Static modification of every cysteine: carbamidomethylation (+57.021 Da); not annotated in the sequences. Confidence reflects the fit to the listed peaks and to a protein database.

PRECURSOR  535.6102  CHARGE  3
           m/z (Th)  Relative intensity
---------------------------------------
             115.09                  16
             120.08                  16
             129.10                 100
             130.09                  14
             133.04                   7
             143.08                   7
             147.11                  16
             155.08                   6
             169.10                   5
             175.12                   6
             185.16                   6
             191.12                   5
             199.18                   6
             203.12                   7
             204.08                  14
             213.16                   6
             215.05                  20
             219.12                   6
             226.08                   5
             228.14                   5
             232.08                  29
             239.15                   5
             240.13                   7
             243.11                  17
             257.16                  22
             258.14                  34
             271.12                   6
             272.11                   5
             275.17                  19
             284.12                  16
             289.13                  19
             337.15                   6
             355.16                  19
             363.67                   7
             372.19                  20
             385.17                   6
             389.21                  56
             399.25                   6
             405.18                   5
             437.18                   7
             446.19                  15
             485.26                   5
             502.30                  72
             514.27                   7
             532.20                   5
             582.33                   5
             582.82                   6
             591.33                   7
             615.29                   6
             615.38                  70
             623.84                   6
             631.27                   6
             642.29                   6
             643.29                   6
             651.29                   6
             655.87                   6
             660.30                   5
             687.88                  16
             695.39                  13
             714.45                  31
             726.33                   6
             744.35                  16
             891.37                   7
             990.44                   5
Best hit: ACKPGETM[+15.9949]VIINQK [almost certain]
Mass error: +1.6 ppm | Explained intensity: 71% | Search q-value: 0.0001 | From protein: T-complex protein 1 subunit zeta (PANT1444_LOCUS1413, A0A7S0DY82) | Taxon: Phaeocystis antarctica | Measured neutral mass: 1603.809 Da
Fragment ions: 129.10: y1-H2O | 502.30: y4 | 615.38: y5 | 389.21: y3 | 258.14: y2-NH3 | 714.45: y6 | 232.08: b2 | 257.16: y2-H2O | 372.19: y3-NH3 | 289.13: CK internal | 275.17: y2 | 243.11: NQ internal | 284.12: PGE internal | 147.11: y1 | 446.19: b8^2+ | 204.08: a2 | 130.09: y1-NH3 | 437.18: b8-H2O^2+ | 363.67: b7-H2O^2+ | 891.37: b8 | 133.04: imm. C(cam) | 726.33: b7-H2O | 643.29: b6 | 213.16: VI internal | 155.08: PG internal | 385.17: PGET internal | 185.16: VI-CO internal | 615.29: a6 | 631.27: PGETM[+15.9949]V internal | 990.44: b9 | 532.20: PGETM[+15.9949] internal | 228.14: IN internal

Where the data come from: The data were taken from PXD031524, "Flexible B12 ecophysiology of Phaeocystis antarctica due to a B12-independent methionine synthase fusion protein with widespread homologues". Sampled organism(s): Phaeocystis antarctica. The proteins underwent trypsin digestion. The instrument was Q Exactive.